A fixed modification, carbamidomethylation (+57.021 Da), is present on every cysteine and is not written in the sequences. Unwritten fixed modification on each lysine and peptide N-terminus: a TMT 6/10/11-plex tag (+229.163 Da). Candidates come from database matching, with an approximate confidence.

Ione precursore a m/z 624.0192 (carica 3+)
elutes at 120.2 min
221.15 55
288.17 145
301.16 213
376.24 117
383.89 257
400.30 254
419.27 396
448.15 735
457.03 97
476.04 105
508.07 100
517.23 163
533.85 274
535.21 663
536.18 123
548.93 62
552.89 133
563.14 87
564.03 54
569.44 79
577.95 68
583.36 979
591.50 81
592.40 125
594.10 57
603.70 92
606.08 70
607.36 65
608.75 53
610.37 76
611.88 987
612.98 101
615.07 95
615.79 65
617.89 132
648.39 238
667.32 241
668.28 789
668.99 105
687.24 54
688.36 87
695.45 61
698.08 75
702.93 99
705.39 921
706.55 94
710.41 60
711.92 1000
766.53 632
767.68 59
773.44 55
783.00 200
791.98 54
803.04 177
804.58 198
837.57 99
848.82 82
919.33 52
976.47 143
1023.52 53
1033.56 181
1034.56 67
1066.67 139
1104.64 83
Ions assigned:
  288.17 y2
  301.16 b1
  383.89 b6^2
  400.30 b2
  419.27 b7^2
  448.15 y3 or b8^2
  517.23 y10^2 or y4-H2O
  533.85 b10^2
  535.21 y4
  536.18 y4 isotope
  552.89 y11^2
  583.36 b11^2
  592.40 b4-H2O
  610.37 b4
  611.88 b12^2
  648.39 y5
  667.32 b5
  668.28 b13^2
  688.36 y6-NH3
  702.93 b14-H2O^2
  705.39 y6
  706.55 y6 isotope
  711.92 b14^2
  766.53 b6
  767.68 b6 isotope
  783.00 b15-H2O^2
  791.98 b15^2
  804.58 y7
  837.57 b7
  848.82 b16^2
  976.47 y9
  1033.56 y10
  1034.56 y10 isotope
  1066.67 b10
  1104.64 y11
Proposed sequence: AVPLGVAGGDVGLSCLR, probability 0.99
Mods: only the fixed ones; Calculated monoisotopic mass: 1869.0345 Da; Bond coverage: 14 of 16; Species: Paratrimastix pyriformis; Precursor neutral mass: 1869.036 Da

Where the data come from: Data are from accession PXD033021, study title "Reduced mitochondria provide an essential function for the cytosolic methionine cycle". Sample: Paratrimastix pyriformis. The sample: material: cells; tmt channels: differential centrifugation subcellular fractions (LOPIT). Protease used: trypsin. Instrument: Orbitrap Fusion; fragmentation: CID. Fragment m/z values are accurate only to about 0.5.